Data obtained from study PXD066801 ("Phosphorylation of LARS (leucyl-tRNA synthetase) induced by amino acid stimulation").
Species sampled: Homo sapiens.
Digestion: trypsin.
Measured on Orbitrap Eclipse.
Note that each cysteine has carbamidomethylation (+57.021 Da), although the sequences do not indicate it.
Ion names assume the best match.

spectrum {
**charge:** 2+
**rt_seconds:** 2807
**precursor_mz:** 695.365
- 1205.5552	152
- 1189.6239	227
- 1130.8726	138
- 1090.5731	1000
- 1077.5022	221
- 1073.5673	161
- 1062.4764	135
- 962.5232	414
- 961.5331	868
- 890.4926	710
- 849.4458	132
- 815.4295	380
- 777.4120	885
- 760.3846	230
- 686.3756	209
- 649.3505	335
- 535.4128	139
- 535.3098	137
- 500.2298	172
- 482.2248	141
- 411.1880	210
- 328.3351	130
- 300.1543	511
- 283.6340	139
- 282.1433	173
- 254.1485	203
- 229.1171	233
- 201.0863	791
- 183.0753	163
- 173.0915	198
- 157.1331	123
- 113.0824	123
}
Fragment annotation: 535.3098 -> y5+, 649.3505 -> y6+ +N, 777.4120 -> y7+ +Q, 890.4926 -> y8+ +I, 961.5331 -> y9+ +A, 1090.5731 -> y10+ +E, 1189.6239 -> y11+ +V, 201.0863 -> b2+ +EA, 300.1543 -> b3+ +V, 500.2298 -> b5+ +EA, 760.3846 -> y7-NH3+, 183.0753 -> b2-H2O+, 282.1433 -> b3-H2O+, 411.1880 -> b4-H2O+, 482.2248 -> b5-H2O+, 173.0915 -> a2+, 229.1171 -> internal-VE
Assignment: EAVEAIQNSTSIK (prob. 99%)
Chemical formula: C58H100N16O23
Calculated mass: 1388.7147 Da
Cleavages seen: 7 of 12
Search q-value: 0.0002
Neutral mass: 1388.715 Da